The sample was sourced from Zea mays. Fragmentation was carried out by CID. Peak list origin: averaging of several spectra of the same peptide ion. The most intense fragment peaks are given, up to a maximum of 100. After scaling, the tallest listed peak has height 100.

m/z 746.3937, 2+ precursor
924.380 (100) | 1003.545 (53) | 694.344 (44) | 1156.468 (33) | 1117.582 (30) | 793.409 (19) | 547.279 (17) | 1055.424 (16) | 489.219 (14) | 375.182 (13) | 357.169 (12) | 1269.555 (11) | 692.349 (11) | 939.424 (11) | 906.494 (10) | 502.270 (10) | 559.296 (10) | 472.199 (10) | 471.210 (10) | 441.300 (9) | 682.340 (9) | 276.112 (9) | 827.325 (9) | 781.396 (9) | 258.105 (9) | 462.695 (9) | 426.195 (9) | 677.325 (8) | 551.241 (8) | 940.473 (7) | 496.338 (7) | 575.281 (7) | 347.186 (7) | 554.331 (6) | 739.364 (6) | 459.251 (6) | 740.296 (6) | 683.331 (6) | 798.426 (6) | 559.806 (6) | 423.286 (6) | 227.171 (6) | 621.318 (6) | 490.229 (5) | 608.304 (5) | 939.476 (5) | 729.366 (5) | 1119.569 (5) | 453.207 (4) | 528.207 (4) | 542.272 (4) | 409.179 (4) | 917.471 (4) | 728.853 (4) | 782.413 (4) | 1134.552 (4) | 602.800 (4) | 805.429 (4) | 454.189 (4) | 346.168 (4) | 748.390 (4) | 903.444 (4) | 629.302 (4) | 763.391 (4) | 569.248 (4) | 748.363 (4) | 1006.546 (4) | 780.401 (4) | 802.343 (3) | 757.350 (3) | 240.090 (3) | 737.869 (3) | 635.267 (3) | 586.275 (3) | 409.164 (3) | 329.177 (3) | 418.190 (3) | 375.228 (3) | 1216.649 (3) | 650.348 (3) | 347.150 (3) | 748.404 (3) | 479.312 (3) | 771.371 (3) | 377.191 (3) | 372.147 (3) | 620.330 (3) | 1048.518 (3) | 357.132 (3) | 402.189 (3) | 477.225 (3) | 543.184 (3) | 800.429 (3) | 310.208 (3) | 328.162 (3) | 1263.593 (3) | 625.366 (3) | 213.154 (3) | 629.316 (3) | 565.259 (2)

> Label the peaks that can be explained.
y9 1003.545
y6 694.344
y10 1117.582
y7 793.409
y5 547.279
b5 489.219
b4 375.182
b4-H2O 357.169
y8 906.494
y9^2+ 502.270
y10^2+ 559.296
b5-NH3 472.199
b5-H2O 471.210
b7-NH3 682.340
b3 276.112
b8-NH3 781.396
b3-H2O 258.105
y6-NH3 677.325
a4 347.186
b8 798.426
y10^2+ isotope 559.806
b5 isotope 490.229
b6-NH3 569.248
b8-H2O 780.401
precursor-NH3^2+ 737.869
b6 586.275
y3 375.228
y11 1216.649
y12-H2O^2+ 650.348
int(STVN) 402.189
int(PLV) 310.208
int(LV) 213.154
int(PLVFGD) 629.316

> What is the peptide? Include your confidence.
SSTVNPLVFGDLSR
Estimated confidence: 0.99
Competing matches: n/a

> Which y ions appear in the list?
y3, y5, y6, y7, y8, y9, y10 and y11.